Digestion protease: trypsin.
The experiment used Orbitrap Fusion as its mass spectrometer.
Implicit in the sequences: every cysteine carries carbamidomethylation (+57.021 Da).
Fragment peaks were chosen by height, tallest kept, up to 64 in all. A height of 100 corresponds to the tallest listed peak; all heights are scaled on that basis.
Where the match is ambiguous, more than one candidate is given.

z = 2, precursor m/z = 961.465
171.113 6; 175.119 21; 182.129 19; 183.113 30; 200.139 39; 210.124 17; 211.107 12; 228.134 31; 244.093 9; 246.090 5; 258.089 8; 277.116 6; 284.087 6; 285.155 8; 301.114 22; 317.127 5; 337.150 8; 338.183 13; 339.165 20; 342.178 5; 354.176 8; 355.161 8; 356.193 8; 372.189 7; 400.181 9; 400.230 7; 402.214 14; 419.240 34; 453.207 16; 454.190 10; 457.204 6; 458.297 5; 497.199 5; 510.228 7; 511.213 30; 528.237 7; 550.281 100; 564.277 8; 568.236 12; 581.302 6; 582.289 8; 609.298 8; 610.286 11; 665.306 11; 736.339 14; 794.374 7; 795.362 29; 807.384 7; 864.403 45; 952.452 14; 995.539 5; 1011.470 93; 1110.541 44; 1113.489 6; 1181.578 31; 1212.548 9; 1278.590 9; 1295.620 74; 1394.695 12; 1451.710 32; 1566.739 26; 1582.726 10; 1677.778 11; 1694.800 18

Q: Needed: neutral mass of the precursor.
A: 1920.915 Da, where the mass equals 2 times (m/z − 1.00728).

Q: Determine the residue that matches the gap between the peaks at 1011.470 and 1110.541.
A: Spacing 99.071 -> valine (V), residue mass 99.068.

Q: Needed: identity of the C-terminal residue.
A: R, arginine.

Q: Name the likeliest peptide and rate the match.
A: QVQDGVNAVFGAADMPFR
Match probability: 99%

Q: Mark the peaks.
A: 175.119 is y1; 419.240 is y3; 550.281 is y4; 665.306 is y5; 736.339 is y6; 807.384 is y7; 864.403 is y8; 1011.470 is y9; 1110.541 is y10; 1181.578 is y11; 1295.620 is y12; 1394.695 is y13; 1451.710 is y14; 1566.739 is y15; 1694.800 is y16; 228.134 is b2; 356.193 is b3; 528.237 is b5; 402.214 is y3-17; 582.289 is y11-18^2; 1278.590 is y12-17; 1677.778 is y16-17; 210.124 is b2-18; 211.107 is b2-17; 338.183 is b3-18; 339.165 is b3-17; 453.207 is b4-18; 454.190 is b4-17; 510.228 is b5-18; 511.213 is b5-17; 609.298 is b6-18; 610.286 is b6-17; 794.374 is b8-18; 795.362 is b8-17; 1582.726 is b16-18; 200.139 is a2; 952.452 is precursor-18^2; 171.113 is int(AV); 244.093 is int(QD); 285.155 is int(VNA); 301.114 is int(QDG); 342.178 is int(GVNA); 400.181 is int(VQDG)

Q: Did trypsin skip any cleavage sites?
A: None present.

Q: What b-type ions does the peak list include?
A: b2, b3 and b5.